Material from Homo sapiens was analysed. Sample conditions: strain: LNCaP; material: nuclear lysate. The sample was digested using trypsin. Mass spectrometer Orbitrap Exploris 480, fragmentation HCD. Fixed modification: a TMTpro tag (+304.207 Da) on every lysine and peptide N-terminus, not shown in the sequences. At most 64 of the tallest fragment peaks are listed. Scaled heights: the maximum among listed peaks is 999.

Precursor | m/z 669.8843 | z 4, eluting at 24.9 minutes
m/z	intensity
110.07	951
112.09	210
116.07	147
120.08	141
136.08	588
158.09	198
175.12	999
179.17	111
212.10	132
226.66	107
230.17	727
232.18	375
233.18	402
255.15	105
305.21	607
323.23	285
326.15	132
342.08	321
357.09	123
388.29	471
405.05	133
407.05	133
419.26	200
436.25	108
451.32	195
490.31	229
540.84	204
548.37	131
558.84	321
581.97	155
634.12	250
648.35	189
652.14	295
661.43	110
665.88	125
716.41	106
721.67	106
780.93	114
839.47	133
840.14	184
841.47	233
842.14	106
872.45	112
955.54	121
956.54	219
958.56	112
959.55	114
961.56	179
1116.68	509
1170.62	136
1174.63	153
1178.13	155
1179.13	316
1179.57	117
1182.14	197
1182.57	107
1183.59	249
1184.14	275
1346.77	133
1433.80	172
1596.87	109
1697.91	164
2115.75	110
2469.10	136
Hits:
  NKQTYSTEPNNLKAR (0.99)
PTMs: only the fixed ones | Elemental formula: C98[13C]21H197N27[15N]6O35 | Intensity explained: 35% | Backbone bonds with an ion: 8 of 14 | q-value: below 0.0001 | Protein match: Large ribosomal subunit protein eL28 (RPL28, P46779) | Residues: 21-35 | Taxon: Homo sapiens | Precursor neutral mass: 2675.508 Da
Fragment assignments:
mz,ion
175.12,y(1)+
1116.68,y(7)+
558.84,y(7)++
1346.77,y(9)+
1433.80,y(10)+
1596.87,y(11)+
1697.91,y(12)+
419.26,b(1)+
490.31,b(3)++
540.84,b(4)++
665.88,b(6)++
716.41,b(7)++
780.93,b(8)++
158.09,y(1)-NH3+
661.43,y(3)-NH3+
326.15,PNN internal
112.09,imm(R-NH3)
136.08,imm(Y)
305.21,tag ion